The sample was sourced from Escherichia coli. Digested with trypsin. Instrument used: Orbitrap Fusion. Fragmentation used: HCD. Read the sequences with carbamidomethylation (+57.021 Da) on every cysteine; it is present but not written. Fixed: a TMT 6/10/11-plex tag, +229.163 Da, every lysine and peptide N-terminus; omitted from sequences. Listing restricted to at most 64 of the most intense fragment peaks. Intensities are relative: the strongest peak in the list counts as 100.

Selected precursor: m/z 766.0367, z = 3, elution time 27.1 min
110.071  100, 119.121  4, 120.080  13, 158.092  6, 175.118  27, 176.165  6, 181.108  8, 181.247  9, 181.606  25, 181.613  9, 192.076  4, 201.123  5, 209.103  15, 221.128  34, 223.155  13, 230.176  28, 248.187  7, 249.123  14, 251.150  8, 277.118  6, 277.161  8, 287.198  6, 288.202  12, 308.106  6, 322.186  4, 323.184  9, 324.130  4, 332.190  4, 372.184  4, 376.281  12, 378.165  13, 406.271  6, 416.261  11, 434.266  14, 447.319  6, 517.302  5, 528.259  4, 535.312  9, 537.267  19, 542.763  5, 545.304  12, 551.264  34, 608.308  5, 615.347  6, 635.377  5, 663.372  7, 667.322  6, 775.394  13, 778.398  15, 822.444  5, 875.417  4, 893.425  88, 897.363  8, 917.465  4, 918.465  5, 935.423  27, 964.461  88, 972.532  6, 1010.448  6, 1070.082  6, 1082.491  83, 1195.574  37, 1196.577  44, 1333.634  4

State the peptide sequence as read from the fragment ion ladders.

From precursor m/z 766.0367 and charge 3+, the neutral mass comes to 2295.088 Da.

y ions in order from the C-terminus, measured from water plus a proton (19.018):
y1 175.118: +156.100 = R
y2 288.202: +113.084 = L/I
y3 416.261: +128.059 = Q
y4 545.304: +129.043 = E
y6 775.394: +230.090 = a gap that could be E + T, or M + V
y7 935.423: +160.029 = C(+57.02)
y8 1082.491: +147.068 = F
y9 1195.574: +113.083 = L/I
The last y ion falls 1100.52 short of MH+, which corresponds to an unresolved gap

b series, N-terminal end first, starting from the mass of a proton (1.007):
b2 434.266: +433.259 = a gap that could be F + G, after taking off the terminal +229.16
b3 535.312: +101.046 = T
b4 663.372: +128.060 = Q
b5 778.398: +115.026 = D
b6 893.425: +115.027 = D
b7 964.461: +71.036 = A

Given the precursor mass, the b ion at 964.461 and the y ion at 1195.574 break bonds that are 137.07 apart: H

What the steps support is [gap 433.259]TQDDAHLFC[gap 230.090]EQLR; they leave the rest open. Any L could be I.

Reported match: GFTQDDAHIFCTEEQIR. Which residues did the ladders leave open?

433.259: [TMT6plex]-GF, 433.253 by calculation
230.090: TE, 230.090 by calculation
Whole peptide: calculated 2295.079 Da, measured 2295.088.

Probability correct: 99%
Fragment annotation: 110.071: H immonium; 893.425: b6; 964.461: b7; 1082.491: y8; 1196.577: b9-H2O; 1195.574: y9; 221.128: int. FT-CO; 551.264: b8++; 175.118: y1; 935.423: y7; 209.103: int. AH; 778.398: b5; 434.266: b2; 249.123: int. FT; 120.080: F immonium; 775.394: y6; 223.155: int. HI-CO; 288.202: y2; 545.304: y4; 416.261: y3; 535.312: b3; 181.108: int. AH-CO; 251.150: int. HI; 663.372: b4; 308.106: int. FC; 158.092: y1-NH3; 406.271: a2; 517.302: b3-H2O; 324.130: int. DAH; 322.186: int. AHI; 875.417: b6-H2O